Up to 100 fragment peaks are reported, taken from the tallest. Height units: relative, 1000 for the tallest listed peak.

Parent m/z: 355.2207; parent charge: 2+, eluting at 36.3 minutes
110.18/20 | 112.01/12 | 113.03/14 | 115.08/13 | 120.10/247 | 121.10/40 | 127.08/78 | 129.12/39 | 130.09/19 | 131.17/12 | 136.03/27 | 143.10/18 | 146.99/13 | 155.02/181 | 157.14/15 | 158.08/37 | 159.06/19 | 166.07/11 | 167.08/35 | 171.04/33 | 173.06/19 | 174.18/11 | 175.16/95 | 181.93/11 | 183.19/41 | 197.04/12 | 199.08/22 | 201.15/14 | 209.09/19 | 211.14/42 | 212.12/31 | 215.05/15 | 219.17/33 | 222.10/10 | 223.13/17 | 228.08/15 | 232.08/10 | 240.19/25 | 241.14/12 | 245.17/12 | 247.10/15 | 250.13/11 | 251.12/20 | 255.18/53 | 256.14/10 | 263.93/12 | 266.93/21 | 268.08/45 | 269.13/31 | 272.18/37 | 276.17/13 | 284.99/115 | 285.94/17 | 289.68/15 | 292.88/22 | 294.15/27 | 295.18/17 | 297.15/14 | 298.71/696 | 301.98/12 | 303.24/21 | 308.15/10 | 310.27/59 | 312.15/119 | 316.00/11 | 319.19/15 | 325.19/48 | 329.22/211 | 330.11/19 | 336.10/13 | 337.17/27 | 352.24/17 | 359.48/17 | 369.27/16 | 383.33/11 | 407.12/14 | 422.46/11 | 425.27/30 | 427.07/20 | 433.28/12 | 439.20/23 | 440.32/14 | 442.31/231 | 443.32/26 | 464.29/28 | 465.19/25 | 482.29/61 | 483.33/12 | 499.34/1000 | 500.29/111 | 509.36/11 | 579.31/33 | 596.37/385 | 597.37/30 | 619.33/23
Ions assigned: y1 +R = 175.16; y2 +P = 272.18; y3 +G = 329.22; y4 +L = 442.31; y5 +G = 499.34; y6 +P = 596.37; y6²⁺ = 298.71; b2 +IP = 211.14; y1-NH3 = 158.08; y2-NH3 = 255.18; y3-NH3 = 312.15; y4-NH3 = 425.27; y5-NH3 = 482.29; y6-NH3 = 579.31; a2 = 183.19; a3 = 240.19; y4 13C = 443.32; y5-NH3 13C = 483.33; y5 13C = 500.29; y6 13C = 597.37
Best candidate: IPGLGPR
Reliability: 80%
Alternatives: LPGLGPR (prob. 20%)
The I/L forms fit the peaks equally well.

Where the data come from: Organisms in this study: Rhizobium sp. Leaf68 and Sphingomonas sp. Leaf257. The protein sample was treated with trypsin for digestion. Acquisition: HCD on Orbitrap Fusion. Fragment m/z values are accurate only to about 0.5.